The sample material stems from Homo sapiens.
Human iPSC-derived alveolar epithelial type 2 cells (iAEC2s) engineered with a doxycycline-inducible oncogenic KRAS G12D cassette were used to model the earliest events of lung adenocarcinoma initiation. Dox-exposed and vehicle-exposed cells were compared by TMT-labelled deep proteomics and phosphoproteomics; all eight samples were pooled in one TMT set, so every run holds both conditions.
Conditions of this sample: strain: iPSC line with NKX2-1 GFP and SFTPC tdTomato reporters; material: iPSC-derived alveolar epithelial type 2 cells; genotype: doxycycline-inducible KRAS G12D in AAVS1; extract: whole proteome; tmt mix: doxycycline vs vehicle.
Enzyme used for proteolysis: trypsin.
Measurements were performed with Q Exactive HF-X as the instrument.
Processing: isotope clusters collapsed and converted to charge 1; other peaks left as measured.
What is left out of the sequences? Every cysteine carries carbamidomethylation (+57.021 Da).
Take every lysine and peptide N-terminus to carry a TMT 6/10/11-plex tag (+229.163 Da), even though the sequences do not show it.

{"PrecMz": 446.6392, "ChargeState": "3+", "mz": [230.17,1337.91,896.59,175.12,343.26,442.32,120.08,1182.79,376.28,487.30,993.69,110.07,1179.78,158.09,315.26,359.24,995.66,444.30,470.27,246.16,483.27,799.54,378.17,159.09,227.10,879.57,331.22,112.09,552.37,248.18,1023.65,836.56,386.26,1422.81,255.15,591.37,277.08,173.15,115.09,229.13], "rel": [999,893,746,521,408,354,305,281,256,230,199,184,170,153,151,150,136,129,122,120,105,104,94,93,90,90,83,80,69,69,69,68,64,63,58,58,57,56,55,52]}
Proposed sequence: LVPPKLGR (very high, 99%)
Modified residues: only the fixed ones; Calculated mass: 1336.8960 Da; Error: -0.2 ppm; Share of listed intensity explained: 61%; From protein: Divergent protein kinase domain 2A (DIPK2A, Q8NDZ4); Residues: 4-11; Measured neutral mass: 1336.896 Da; Residues the ladder does not order: P4-K5, L6-G7
Peak identities: 112.09 -> imm(R-NH3); 158.09 -> y1-NH3; 175.12 -> y1; 230.17 -> intact tag; 315.26 -> a1; 343.26 -> b1; 442.32 -> b2; 552.37 -> int PPK; 799.54 -> y5; 879.57 -> y6-NH3; 896.59 -> y6; 993.69 -> b5; 995.66 -> y7; 1337.91 -> prec